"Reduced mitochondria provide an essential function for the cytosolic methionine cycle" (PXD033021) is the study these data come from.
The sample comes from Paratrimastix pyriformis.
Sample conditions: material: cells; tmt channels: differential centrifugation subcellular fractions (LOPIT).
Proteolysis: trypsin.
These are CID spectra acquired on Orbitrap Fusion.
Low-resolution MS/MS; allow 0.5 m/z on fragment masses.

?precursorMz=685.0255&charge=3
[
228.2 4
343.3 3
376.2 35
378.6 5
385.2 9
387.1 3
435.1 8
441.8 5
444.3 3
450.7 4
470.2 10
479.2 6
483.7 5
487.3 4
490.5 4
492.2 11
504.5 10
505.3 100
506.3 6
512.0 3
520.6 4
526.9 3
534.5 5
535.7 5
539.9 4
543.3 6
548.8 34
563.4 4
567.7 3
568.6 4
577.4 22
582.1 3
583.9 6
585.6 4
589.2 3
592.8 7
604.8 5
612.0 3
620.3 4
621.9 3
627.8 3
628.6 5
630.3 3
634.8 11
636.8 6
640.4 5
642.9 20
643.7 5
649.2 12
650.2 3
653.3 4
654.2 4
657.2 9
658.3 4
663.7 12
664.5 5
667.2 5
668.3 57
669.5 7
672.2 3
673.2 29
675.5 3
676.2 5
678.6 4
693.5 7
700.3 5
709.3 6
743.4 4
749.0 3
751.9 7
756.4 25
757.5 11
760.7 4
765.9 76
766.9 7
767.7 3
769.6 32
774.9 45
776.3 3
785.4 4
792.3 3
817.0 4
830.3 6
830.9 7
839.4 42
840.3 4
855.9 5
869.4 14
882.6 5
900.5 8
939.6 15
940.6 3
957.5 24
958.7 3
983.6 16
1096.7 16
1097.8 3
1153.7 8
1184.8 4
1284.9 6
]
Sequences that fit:
1. RDDGVNVINIGMTYEK[TMT6plex] (confidence 99%)
Calculated monoisotopic mass: 2052.0513 Da; Mass error: +1.6 ppm; Matched intensity: 66%; Backbone bonds with an ion: 13 of 15; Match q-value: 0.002; Residues the ladder does not order: R1-D3
Peak annotations:
y1	376.2
y2	505.3
y3	668.3
y4	769.6
y4^2+	385.2
y5	900.5
y6	957.5
y9^2+	649.2
b3	387.1
b4	444.3
b5	543.3
b6	657.2
b7	756.4
b8	869.4
b9	983.6
b9^2+	492.2
b10	1096.7
b10^2+	548.8
b11	1153.7
b11^2+	577.4
b12^2+	642.9
b14^2+	774.9
b15^2+	839.4
y6-18	939.6
b14-18^2+	765.9
y2 13C	506.3
b6 13C	658.3
y3 13C	669.5
b7 13C	757.5
y6-18 13C	940.6
y6 13C	958.7
b10 13C	1097.8